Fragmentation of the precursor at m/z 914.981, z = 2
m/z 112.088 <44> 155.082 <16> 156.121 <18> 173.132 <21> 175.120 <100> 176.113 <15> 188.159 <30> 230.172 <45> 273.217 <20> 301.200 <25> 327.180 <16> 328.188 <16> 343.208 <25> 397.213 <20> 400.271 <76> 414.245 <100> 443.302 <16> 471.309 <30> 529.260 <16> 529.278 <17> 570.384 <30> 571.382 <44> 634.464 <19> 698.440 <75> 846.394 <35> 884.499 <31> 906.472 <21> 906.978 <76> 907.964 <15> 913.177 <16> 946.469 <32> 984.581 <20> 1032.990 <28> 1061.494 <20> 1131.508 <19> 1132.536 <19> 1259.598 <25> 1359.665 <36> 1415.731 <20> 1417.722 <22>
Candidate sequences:
* (tmt)-AVAVQADVTSEDAPAR, probability 99%
Elemental formula: C74[13C]4H130N21[15N]O28
Intensity explained: 58%
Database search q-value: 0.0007
From protein: SDR family NAD(P)-dependent oxidoreductase (HaLaN_04765, A0A699YTB0)
Residues: 78-93
Precursor neutral mass: 1827.947 Da
Residues whose order the peaks leave open: A1-V2, A6-D7, T9-E11, P14-A15
Ions assigned: 112.088 = R-NH3 immonium | 175.120 = y1 | 230.172 = intact tag | 273.217 = a1 | 343.208 = y3 | 397.213 = y4-NH3 | 400.271 = b2 | 414.245 = y4 | 471.309 = b3 | 529.278 = y5 | 570.384 = b4 | 698.440 = b5 | 846.394 = y8 | 884.499 = b7 | 906.472 = precursor-NH3 2+ | 1131.508 = y11 | 1259.598 = y12 | 1415.731 = b12

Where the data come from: Experimental condition: organism: Haematococcus pluvialis; material: extracellular vesicles from culture medium; treatment: high light (350 µmol/m2/s) and sodium acetate (45 mM) stress; extract: exosome protein extraction kit, tryptic peptides; method: TMT labelling, HPLC fractionation, LC-MS/MS. Enzymatic digestion was performed using trypsin.